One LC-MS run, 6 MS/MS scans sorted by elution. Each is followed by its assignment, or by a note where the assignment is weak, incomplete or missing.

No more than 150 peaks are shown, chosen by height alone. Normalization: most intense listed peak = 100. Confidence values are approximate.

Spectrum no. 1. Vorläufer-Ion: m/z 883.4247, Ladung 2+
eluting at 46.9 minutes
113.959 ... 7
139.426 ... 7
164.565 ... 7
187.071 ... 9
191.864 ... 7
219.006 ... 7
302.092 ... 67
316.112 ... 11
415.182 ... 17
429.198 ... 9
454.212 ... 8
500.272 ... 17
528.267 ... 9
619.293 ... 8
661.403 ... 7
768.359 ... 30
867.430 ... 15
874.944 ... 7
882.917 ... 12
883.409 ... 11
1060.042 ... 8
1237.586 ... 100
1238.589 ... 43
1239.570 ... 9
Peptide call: VGEELPASDVPTHEER with an M+1 precursor
Estimated probability: 90%
Bonds covered: 4 of 15; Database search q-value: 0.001; Order not fixed by the main ion series: V1-E4, P6-D9, P11-R16
Labelled peaks: y6 (768.359), y7 +V (867.430), y11 (1237.586), y11(2+) (619.293), b4 (415.182), b5 +L (528.267), a5 (500.272), parent(2+) (882.917), int. GE (187.071), int. GEE (316.112), int. GEEL (429.198), y11 13C (1238.589)

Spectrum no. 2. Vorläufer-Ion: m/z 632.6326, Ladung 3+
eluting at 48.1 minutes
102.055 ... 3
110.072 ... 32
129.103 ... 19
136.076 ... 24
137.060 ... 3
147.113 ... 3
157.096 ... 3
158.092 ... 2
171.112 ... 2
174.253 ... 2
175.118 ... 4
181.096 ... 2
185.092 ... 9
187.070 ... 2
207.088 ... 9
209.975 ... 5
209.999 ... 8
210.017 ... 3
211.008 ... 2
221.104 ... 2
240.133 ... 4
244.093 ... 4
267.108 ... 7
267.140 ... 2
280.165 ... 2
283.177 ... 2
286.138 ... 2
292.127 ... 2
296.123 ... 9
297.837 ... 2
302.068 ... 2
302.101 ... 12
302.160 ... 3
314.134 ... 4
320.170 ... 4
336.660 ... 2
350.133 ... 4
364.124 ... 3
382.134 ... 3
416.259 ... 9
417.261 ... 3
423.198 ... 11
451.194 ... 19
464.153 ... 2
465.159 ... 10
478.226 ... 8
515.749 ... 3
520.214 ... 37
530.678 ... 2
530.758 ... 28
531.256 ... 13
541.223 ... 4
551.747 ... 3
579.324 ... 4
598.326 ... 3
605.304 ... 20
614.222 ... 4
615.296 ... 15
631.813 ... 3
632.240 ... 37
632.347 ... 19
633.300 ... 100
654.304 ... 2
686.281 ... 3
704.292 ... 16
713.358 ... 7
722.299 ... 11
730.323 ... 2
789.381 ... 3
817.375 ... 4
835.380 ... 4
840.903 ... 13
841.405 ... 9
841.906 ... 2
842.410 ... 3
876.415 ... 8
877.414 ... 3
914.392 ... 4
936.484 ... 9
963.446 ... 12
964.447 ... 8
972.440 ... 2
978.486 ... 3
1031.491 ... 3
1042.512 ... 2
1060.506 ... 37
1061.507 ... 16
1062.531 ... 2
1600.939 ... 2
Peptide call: EKDGEYIPSYDSHNIK with an M+1 precursor
Estimated probability: 90%
Bonds covered: 7 of 15; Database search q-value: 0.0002; Order not fixed by the main ion series: E1-Y6, S12-I15
Labelled peaks: y1 +K (147.113), y5 (598.326), y6 +D (713.358), y7 +Y (876.415), y8 +S (963.446), y9 +P (1060.506), y9(2+) (530.758), b6 (722.299), b7 +I (835.380), y1-H2O (129.103), y9-H2O (1042.512), b2-H2O (240.133), b4-NH3(2+) (207.088), b5-H2O (541.223), b6-H2O (704.292), b7-H2O (817.375), a1 (102.055), int. GEY (350.133), int. DGEY (465.159), imm(H) (110.072), imm(Y) (136.076), y9(2+) 13C (531.256), y7 13C (877.414), y8 13C (964.447), y9 13C (1061.507)

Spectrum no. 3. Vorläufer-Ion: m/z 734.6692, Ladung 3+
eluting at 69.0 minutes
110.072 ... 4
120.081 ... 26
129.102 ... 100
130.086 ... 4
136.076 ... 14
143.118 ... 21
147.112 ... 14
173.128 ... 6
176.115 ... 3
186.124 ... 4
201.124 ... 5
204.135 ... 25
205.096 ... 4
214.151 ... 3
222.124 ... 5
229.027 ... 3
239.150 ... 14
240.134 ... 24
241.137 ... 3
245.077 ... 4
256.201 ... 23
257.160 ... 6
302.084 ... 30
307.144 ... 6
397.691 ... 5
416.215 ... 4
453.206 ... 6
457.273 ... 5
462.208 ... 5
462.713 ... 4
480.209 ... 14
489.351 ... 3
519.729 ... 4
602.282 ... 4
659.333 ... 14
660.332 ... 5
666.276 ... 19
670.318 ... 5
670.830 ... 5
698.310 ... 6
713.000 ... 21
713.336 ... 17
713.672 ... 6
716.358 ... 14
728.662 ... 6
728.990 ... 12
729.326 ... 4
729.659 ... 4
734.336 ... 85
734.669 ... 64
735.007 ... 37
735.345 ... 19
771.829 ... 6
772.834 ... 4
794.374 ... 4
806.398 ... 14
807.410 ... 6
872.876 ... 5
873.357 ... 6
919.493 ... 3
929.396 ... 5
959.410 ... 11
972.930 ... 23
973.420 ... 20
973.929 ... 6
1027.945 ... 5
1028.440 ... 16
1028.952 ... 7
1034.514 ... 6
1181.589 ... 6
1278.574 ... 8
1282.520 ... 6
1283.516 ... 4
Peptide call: KQSISDFLDEDEKADM[Oxidation]EGK with an M+1 precursor
Estimated probability: 99%
Bonds covered: 14 of 18; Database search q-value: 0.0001; Order not fixed by the main ion series: K1-Q2, S5-D6, A14-D15, M16-E17
Labelled peaks: y1 +K (147.112), y2 +G (204.135), y4 +M[Oxidation]E (480.209), y6 +AD (666.276), y7 +K (794.374), y7(2+) (397.691), y8(2+) +E (462.208), y9(2+) +D (519.729), y11 +DE (1282.520), y12(2+) +L (698.310), y13(2+) +F (771.829), y15(2+) +SD (872.876), y16(2+) +I (929.396), y17(2+) +S (972.930), b2 +KQ (257.160), b4 +SI (457.273), b6 +SD (659.333), b7 +F (806.398), b8 +L (919.493), b9 +D (1034.514), b11 +ED (1278.574), b18(2+) (1027.945), y1-H2O (129.102), y1-NH3 (130.086), y2-H2O (186.124), y4-CH4SO (416.215), y8-H2O(2+) (453.206), y18-NH3(2+) (1028.440), b2-H2O (239.150), b2-NH3 (240.134), b2-H2O(2+) (120.081), parent-CH4SO(3+) (713.000), parent-NH3(3+) (728.662), parent(3+) (734.336), int. SI-CO (173.128), int. SI (201.124), int. DE (245.077), b2-NH3 13C (241.137), y8(2+) 13C (462.713), b6 13C (660.332), parent-CH4SO(3+) 13C (713.336), parent-CH4SO(3+) 13C2 (713.672), parent-NH3(3+) 13C (728.990), parent-NH3(3+) 13C2 (729.326), parent-NH3(3+) 13C3 (729.659), parent(3+) 13C (734.669), parent(3+) 13C2 (735.007), parent(3+) 13C3 (735.345), y11 13C (1283.516)

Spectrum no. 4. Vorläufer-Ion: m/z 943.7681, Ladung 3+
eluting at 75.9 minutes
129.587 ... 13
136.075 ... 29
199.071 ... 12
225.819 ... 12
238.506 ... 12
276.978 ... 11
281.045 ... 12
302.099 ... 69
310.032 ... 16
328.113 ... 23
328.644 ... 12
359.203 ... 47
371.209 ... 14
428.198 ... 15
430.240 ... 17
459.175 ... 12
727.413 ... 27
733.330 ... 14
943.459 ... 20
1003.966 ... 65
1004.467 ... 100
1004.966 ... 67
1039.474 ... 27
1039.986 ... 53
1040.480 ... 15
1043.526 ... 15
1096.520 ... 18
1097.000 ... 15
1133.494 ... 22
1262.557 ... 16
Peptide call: ESEYQLAPWQSDVN[Deamidated]HSNDSPLAPSR with an M+1 precursor
Estimated probability: 60%
Other possibilities: ESEYQLAPWQ[Deamidated]SDVNHSNDSPLAPSR with an M+1 precursor (15%); ESEYQLAPWQSDVNHSNDSPLAPSR with an M+2 precursor (10%)
The 1 Da shift has two readings: isotope or deamidation.
Labelled peaks for the leading candidate: y3 +PSR (359.203), y4 +A (430.240), y7 +SPL (727.413), y10 +SND (1043.526), y18(2+) (1004.467), y19(2+) +A (1039.986), y20(2+) +L (1096.520), b2-H2O (199.071), b3-H2O (328.113), imm(Y) (136.075), y18(2+) 13C (1004.966), y19(2+) 13C (1040.480)

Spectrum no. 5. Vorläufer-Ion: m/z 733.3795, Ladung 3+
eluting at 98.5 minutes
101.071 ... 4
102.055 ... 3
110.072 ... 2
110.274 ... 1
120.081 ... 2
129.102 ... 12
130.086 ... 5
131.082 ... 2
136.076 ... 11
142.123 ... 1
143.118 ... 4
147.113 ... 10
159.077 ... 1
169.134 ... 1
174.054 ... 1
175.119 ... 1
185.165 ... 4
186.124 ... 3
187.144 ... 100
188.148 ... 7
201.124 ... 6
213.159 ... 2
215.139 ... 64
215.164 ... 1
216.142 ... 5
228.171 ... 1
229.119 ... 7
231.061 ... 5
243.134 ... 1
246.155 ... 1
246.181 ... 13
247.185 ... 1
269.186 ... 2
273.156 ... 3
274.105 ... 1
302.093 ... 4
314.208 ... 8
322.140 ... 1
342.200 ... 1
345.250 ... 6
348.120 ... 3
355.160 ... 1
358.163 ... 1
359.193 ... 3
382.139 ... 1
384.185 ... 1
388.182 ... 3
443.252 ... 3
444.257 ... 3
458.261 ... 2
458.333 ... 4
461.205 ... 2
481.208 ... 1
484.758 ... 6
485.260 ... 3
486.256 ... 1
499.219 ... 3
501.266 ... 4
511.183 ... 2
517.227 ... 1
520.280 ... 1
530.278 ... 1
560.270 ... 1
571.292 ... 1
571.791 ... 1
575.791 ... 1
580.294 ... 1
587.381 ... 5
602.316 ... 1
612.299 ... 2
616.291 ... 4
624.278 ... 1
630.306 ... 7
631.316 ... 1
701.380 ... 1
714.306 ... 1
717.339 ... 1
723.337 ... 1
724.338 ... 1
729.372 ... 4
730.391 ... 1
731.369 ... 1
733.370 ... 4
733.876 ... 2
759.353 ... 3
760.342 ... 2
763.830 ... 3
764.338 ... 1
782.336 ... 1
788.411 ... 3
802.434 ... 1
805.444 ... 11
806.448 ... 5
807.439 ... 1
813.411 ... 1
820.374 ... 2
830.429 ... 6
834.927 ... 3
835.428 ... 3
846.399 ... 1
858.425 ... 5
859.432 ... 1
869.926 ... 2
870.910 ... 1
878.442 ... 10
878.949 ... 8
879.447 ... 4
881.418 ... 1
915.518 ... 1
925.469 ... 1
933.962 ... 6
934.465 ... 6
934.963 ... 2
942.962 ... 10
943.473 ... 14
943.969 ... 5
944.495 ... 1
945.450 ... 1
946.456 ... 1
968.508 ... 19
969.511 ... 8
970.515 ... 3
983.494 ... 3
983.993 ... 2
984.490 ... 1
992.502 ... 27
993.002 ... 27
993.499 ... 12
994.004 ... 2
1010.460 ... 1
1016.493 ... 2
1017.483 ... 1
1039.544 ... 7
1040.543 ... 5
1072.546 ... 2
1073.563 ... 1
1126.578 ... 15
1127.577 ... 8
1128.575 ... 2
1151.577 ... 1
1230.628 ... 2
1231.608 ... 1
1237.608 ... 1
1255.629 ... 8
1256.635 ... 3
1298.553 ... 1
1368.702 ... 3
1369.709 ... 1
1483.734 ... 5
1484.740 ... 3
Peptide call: TLVESGKDIESAYW[Dioxidation]ELVVK
Estimated probability: 90%
Bonds covered: 16 of 18; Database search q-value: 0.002; Order not fixed by the main ion series: T1-L2, G6-K7
Labelled peaks: y1 +K (147.113), y2 +V (246.181), y3 +V (345.250), y4 +L (458.333), y5 +E (587.381), y6 +W[Dioxidation] (805.444), y7 +Y (968.508), y7(2+) (484.758), y8 +A (1039.544), y8(2+) (520.280), y9 +S (1126.578), y10 +E (1255.629), y11 +I (1368.702), y12 +D (1483.734), y14(2+) +GK (834.927), y15(2+) +S (878.442), y16(2+) +E (942.962), y17(2+) +V (992.502), b2 +TL (215.139), b3 +V (314.208), b4 +E (443.252), b5 +S (530.278), b8 +GKD (830.429), b10 +IE (1072.546), b11(2+) +S (580.294), b12 +A (1230.628), b15(2+) +YW[Dioxidation]E (870.910), y1-H2O (129.102), y1-NH3 (130.086), y2-H2O (228.171), y6-NH3 (788.411), y10-H2O (1237.608), y15-NH3(2+) (869.926), y16-H2O(2+) (933.962), y17-H2O(2+) (983.494), b11-H2O(2+) (571.292), a2 (187.144), a8 (802.434), int. SA-CO (131.082), int. SA (159.077), int. LV-CO (185.165), int. GK (186.124), int. VE-CO (201.124), int. LV (213.159), int. VE (229.119), int. IE (243.134), int. SGK (273.156), int. ESG (274.105), int. SAY (322.140), int. LVE (342.200), int. W[Dioxidation]E (348.120), int. DIE (358.163), int. YW[Dioxidation] (382.139), int. SGKD (388.182), int. W[Dioxidation]EL (461.205), int. KDIE (486.256), int. YW[Dioxidation]E (511.183), int. W[Dioxidation]ELV (560.270), imm(E) (102.055), imm(Y) (136.076), a2 13C (188.148), b2 13C (216.142), y2 13C (247.185), y7(2+) 13C (485.260), b11-H2O(2+) 13C (571.791), y6 13C (806.448), y14(2+) 13C (835.428), y15(2+) 13C (878.949), y15(2+) 13C2 (879.447), y16-H2O(2+) 13C (934.465), y16-H2O(2+) 13C2 (934.963), y7 13C (969.511), y7 13C2 (970.515), y17-H2O(2+) 13C (983.993), y17-H2O(2+) 13C2 (984.490), y17(2+) 13C (993.002), y17(2+) 13C2 (993.499), y17(2+) 13C3 (994.004), y8 13C (1040.543), y9 13C (1127.577), y9 13C2 (1128.575), y10 13C (1256.635), y11 13C (1369.709), y12 13C (1484.740)

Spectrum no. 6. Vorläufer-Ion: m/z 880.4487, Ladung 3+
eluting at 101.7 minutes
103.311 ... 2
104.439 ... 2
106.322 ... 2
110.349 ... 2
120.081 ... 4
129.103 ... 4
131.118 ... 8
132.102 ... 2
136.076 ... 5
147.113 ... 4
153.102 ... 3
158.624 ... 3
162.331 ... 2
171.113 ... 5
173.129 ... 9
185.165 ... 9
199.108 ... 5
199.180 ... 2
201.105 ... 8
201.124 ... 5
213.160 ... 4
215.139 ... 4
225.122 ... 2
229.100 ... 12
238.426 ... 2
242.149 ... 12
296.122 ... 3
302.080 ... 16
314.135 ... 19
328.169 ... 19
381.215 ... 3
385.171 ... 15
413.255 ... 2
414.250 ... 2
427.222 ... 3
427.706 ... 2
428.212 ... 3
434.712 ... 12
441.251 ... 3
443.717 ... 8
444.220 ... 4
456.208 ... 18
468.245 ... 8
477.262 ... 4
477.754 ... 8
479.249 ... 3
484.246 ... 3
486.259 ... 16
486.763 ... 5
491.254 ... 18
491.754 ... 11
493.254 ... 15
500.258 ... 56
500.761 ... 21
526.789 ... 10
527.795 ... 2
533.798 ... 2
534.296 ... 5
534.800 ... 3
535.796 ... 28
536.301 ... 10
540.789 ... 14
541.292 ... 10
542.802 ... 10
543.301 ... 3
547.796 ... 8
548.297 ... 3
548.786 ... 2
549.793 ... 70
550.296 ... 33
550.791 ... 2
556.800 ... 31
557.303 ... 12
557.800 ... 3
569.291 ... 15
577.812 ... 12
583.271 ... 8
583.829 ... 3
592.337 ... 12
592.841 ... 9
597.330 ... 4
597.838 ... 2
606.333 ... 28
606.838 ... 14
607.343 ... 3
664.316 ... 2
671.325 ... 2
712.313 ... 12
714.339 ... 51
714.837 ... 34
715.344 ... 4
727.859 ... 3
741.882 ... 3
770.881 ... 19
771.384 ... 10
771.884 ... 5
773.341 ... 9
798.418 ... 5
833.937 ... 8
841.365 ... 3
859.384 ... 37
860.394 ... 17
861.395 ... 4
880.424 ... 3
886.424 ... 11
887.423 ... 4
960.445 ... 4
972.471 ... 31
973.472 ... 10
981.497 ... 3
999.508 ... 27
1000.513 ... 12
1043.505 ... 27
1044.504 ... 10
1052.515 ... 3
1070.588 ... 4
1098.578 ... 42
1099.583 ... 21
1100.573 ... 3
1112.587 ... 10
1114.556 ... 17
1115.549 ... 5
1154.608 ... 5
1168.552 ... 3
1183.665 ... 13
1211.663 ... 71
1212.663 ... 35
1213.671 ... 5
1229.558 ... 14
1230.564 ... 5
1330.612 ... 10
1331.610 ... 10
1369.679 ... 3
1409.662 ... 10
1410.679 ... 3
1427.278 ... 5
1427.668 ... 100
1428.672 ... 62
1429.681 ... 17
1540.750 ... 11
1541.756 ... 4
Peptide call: EKRDEDLLVLPTDAAIFEDSSFK with an M+1 precursor
Estimated probability: 99%
Bonds covered: 16 of 22; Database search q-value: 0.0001; Order not fixed by the main ion series: E1-R3, D4-D6, D13-A14, S21-F22
Labelled peaks: y1 +K (147.113), y3 +SF (381.215), y4 +S (468.245), y5 +D (583.271), y6 +E (712.313), y7 +F (859.384), y8 +I (972.471), y9 +A (1043.505), y11 +DA (1229.558), y12 +T (1330.612), y13 +P (1427.668), y13(2+) (714.339), y14 +L (1540.750), y14(2+) (770.881), b3 +EKR (414.250), b6 +DED (773.341), b7 +L (886.424), b7(2+) (443.717), b8 +L (999.508), b8(2+) (500.258), b9 +V (1098.578), b9(2+) (549.793), b10 +L (1211.663), b10(2+) (606.333), b14(2+) (798.418), b15(2+) +A (833.937), y1-H2O (129.103), y7-H2O (841.365), y13-H2O (1409.662), b7-H2O(2+) (434.712), b8-H2O (981.497), b8-H2O(2+) (491.254), b9-H2O(2+) (540.789), b10-H2O(2+) (597.330), a9 (1070.588), a10 (1183.665), int. PT-CO (171.113), int. LV-CO (185.165), int. PT (199.108), int. LV (213.160), int. PTD-H2O (296.122), int. PTD (314.135), int. PTDA (385.171), int. LPTD (427.222), int. PTDAA (456.208), int. PTDAAI (569.291), imm(F) (120.081), b7(2+) 13C (444.220), b8-H2O(2+) 13C (491.754), b8(2+) 13C (500.761), b9-H2O(2+) 13C (541.292), b9(2+) 13C (550.296), b10(2+) 13C (606.838), b10(2+) 13C2 (607.343), y13(2+) 13C (714.837), y13(2+) 13C2 (715.344), y14(2+) 13C (771.384), y14(2+) 13C2 (771.884), y7 13C (860.394), y7 13C2 (861.395), b7 13C (887.423), y8 13C (973.472), b8 13C (1000.513), y9 13C (1044.504), b9 13C (1099.583), b10 13C (1212.663), b10 13C2 (1213.671), y11 13C (1230.564), y12 13C (1331.610), y13 13C (1428.672), y13 13C2 (1429.681), y14 13C (1541.756)

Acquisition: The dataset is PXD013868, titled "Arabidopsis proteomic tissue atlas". The sample comes from Arabidopsis thaliana. Atlas of the proteome and phosphoproteome of 30 tissues of Arabidopsis thaliana Col-0, with protein complex profiling by size-exclusion chromatography in leaf, flower and root, and a seed protein chase experiment with cycloheximide or MG132 over 8 to 24 h. Each sample was deeply fractionated offline, so runs are fractions of samples. Tissues homogenized, trypsin digested; full proteome fractionated by hydrophilic strong anion exchange (24 fractions), phosphopeptides IMAC-enriched and basic RP fractionated; native SEC (Superose 6, 80 fractions); DDA on Q Exactive HF. Conditions of this sample: strain: Columbia-0; genotype: wild type. For digestion, trypsin was used. MS/MS on Q Exactive HF, fragmentation by HCD.